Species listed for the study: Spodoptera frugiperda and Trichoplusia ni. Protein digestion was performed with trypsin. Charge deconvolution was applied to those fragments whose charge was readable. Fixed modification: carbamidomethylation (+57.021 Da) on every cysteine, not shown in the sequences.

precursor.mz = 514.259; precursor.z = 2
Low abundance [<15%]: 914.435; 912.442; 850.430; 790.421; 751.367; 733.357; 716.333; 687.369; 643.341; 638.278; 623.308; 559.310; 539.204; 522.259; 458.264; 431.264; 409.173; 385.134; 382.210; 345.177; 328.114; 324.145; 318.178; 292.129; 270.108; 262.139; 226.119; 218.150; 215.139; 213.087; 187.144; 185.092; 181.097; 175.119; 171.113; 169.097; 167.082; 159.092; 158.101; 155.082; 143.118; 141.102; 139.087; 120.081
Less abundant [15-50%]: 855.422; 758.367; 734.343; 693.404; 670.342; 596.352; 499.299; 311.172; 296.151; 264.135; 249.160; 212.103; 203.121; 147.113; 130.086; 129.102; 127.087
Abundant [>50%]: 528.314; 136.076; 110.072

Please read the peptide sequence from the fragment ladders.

Neutral mass 1026.503 Da (precursor m/z 514.259, 2+).

y ladder, read from the C-terminal end, beginning with water plus a proton (19.018):
y1 147.113: +128.095 = K
y2 262.139: +115.026 = D
y3 409.173: +147.034 = M(+15.99)
y4 522.259: +113.086 = L/I
y5 623.308: +101.049 = T
y6 751.367: +128.059 = Q
y7 914.435: +163.068 = Y
Intact peptide (MH+) less the final y ion: 113.08 = L/I

Result: LYQTLM[Oxidation]DK, 1026.506 Da (calculated). These steps cannot tell L from I.

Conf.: almost certain
What each peak is: y1 = 147.11, y2 = 262.14, y3 = 409.17, y4 = 522.26, y5 = 623.31, y6 = 751.37, y7 = 914.44, y1-H2O = 129.10, y1-NH3 = 130.09, y3-CH4SO = 345.18, y4-CH4SO = 458.26, y5-CH4SO = 559.31, y6-CH4SO = 687.37, y6-H2O = 733.36, y6-NH3 = 734.34, y7-CH4SO = 850.43, a2 = 249.16, Imm-Y = 136.08